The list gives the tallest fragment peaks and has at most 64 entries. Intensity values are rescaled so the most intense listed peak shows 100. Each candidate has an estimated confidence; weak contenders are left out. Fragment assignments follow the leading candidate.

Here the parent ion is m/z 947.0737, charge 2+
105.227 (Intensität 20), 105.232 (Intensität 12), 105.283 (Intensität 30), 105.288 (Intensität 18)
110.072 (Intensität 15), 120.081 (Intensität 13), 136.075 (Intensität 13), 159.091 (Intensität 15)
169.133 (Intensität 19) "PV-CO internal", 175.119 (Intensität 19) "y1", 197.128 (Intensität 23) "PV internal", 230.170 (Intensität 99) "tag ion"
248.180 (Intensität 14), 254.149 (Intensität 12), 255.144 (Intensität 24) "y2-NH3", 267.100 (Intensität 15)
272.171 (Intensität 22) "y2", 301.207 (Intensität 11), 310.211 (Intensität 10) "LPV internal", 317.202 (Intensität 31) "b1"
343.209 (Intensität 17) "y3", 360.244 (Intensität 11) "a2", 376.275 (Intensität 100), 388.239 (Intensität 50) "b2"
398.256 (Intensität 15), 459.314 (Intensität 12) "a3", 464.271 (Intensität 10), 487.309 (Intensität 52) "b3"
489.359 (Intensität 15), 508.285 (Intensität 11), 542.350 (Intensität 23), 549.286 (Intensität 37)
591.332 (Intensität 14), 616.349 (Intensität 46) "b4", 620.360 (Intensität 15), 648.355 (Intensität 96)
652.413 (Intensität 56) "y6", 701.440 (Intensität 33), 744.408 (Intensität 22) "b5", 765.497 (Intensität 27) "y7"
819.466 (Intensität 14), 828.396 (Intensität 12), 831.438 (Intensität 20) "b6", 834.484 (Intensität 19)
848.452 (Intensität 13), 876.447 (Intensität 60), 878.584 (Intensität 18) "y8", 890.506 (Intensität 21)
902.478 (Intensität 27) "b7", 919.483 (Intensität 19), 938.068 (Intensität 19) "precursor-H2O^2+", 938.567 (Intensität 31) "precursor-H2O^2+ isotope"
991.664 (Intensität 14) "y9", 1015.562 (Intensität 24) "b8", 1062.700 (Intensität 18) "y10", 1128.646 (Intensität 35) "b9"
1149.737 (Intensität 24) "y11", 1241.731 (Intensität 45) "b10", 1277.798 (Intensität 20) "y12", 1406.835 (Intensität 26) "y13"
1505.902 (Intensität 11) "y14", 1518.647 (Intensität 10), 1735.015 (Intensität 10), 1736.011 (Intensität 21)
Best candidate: (tmt)-SAVEQSALLLPVLAPR (firm)
Modifications: a TMT 6/10/11-plex tag on the N-terminus
Monoisotopic mass: 1892.1298 Da
Precursor error: +1.6 ppm
Share of listed intensity explained: 54%
Cleavages seen: 13 of 15
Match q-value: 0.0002
Precursor neutral mass: 1892.133 Da

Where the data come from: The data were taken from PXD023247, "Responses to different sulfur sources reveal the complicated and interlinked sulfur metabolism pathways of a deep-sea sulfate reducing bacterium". Biological source: Oceanidesulfovibrio marinus. Recorded for this sample: run type: fraction series; strain: CS1; material: cells. Digestion was done with trypsin. Fragmentation: HCD; instrument: Q Exactive Plus.